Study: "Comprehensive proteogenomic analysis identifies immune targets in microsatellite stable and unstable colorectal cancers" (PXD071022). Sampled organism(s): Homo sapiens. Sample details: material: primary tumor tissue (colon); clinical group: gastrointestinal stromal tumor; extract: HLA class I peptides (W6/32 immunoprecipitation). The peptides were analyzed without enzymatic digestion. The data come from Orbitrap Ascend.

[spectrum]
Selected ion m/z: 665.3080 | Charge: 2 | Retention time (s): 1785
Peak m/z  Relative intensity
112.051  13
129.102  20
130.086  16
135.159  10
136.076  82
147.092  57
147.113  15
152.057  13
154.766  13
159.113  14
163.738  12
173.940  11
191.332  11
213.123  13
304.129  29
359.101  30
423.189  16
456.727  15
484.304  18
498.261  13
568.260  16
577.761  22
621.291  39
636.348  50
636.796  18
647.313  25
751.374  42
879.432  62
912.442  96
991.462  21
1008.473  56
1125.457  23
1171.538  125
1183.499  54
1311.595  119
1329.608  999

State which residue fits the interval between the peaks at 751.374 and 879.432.
Gap of 128.058 observed, consistent with residue mass 128.059 for glutamine (Q).

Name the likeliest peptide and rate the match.
GTYEQDGRFEK, 99%

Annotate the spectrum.
129.102 -> y1-H2O+, 130.086 -> y1-NH3+, 136.076 -> immonium Y, 147.113 -> y1+, 304.129 -> b3-H2O+, 577.761 -> y9-NH3++, 636.348 -> y5+, 636.796 -> y10++, 751.374 -> y6+, 879.432 -> y7+, 1008.473 -> y8+, 1171.538 -> y9+, 1183.499 -> b10+, 1329.608 -> prec+

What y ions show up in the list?
y1, y5, y6, y7, y8, y9 and y10.

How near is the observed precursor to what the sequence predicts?
The error is +1.3 ppm relative to the theoretical m/z of 665.3071.

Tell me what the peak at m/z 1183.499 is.
m/z 1183.499, ion b10+, the first 10 residues (GTYEQDGRFE), charge 1+.

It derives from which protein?
Zinc finger protein 396 (ZNF396, Q96N95), residues 230 to 240.